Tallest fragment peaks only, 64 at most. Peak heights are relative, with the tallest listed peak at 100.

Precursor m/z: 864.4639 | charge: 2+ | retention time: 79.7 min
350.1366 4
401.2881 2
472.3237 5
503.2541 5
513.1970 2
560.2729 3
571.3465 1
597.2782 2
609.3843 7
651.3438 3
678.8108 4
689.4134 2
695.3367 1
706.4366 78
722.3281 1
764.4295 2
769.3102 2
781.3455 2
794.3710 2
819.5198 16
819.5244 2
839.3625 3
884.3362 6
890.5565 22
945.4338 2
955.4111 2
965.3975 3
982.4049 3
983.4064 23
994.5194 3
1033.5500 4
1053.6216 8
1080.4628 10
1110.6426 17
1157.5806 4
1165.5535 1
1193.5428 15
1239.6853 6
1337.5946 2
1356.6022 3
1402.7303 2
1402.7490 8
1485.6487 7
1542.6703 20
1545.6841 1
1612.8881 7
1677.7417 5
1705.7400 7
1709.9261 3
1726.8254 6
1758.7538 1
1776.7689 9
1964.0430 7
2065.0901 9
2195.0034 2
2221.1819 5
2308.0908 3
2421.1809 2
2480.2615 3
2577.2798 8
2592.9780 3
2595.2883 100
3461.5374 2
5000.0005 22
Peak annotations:
y5: 651.3438
y6 +I: 764.4295
y8 +ET: 994.5194
y9 +Y: 1157.5806
b6: 571.3465
What it could be:
1) VLTSGIYETIFTVER - 90%
Modified residues: none
Molecular formula: C79H126N18O25
Calculated mass: 1726.9142 Da
Matched intensity: 2%
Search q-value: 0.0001
Observed mass: 1726.913 Da

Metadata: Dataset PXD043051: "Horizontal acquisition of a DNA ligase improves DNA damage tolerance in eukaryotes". Organism(s): Adineta vaga. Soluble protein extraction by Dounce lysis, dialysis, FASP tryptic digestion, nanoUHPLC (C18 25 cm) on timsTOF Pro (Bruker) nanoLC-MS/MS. Sample conditions: material: whole animal soluble protein extract. Digestion enzyme: trypsin. Measured on timsTOF Pro.